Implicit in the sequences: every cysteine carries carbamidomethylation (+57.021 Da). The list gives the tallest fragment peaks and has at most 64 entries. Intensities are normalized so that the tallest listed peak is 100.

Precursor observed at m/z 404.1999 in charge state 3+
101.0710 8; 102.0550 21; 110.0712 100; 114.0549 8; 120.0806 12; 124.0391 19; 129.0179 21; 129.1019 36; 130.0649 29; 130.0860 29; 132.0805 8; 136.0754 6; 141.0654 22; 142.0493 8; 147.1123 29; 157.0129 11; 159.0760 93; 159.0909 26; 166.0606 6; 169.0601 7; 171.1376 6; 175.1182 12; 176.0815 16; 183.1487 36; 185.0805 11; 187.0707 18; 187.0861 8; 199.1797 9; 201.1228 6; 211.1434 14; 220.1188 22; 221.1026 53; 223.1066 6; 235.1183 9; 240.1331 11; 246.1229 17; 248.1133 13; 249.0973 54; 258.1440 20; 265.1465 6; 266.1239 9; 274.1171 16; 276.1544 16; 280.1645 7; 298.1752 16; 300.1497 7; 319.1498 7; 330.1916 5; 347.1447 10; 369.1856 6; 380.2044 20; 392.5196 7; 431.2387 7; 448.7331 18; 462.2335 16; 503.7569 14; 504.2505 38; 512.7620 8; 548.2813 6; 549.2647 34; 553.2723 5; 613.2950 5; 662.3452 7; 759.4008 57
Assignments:
| m/z | ion |
|---|---|
| 101.0710 | immonium Q |
| 102.0550 | immonium E |
| 110.0712 | immonium H |
| 129.1019 | y1-H2O |
| 130.0860 | y1-NH3 |
| 147.1123 | y1 |
| 159.0760 | a2 |
| 159.0909 | immonium W |
| 169.0601 | b2-H2O |
| 183.1487 | int. PI-CO |
| 187.0707 | b2 |
| 201.1228 | int. IS |
| 211.1434 | int. PI |
| 223.1066 | y3-NH3²⁺ |
| 235.1183 | int. HP |
| 246.1229 | int. SW-CO |
| 258.1440 | y2-H2O |
| 266.1239 | int. QH |
| 274.1171 | int. SW |
| 276.1544 | y2 |
| 280.1645 | int. PIS-H2O |
| 298.1752 | int. PIS |
| 380.2044 | y6²⁺ |
| 448.7331 | y7²⁺ |
| 462.2335 | y3 |
| 503.7569 | y8-H2O²⁺ |
| 504.2505 | y8-NH3²⁺ |
| 512.7620 | y8²⁺ |
| 548.2813 | y9²⁺ |
| 549.2647 | y4 |
| 613.2950 | int. PISWE |
| 662.3452 | y5 |
| 759.4008 | y6 |
Proposed sequence: DAQHPISWEK (0.99)
Monoisotopic mass: 1209.5778 Da | Bonds covered: 9 of 9 | Observed mass: 1209.578 Da

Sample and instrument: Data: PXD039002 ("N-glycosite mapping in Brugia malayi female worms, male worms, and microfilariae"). The sample material stems from Brugia malayi. The study maps N-linked glycosylation sites across the proteome of the filarial parasite Brugia malayi at three host stages: adult female worms, adult male worms and microfilariae. Tryptic peptides were deglycosylated with PNGase F in 18O water, either without enrichment (total) or after Fbs1-GYR enrichment of N-glycopeptides. Each stage sample was a pooled lysate analysed in technical triplicate. Recorded for this sample: material: whole worms; time: adult male; treatment: PNGase F deglycosylation in 18O water; extract: total tryptic peptides (no enrichment). Proteins were subjected to digestion with trypsin. Spectrometer: Q Exactive.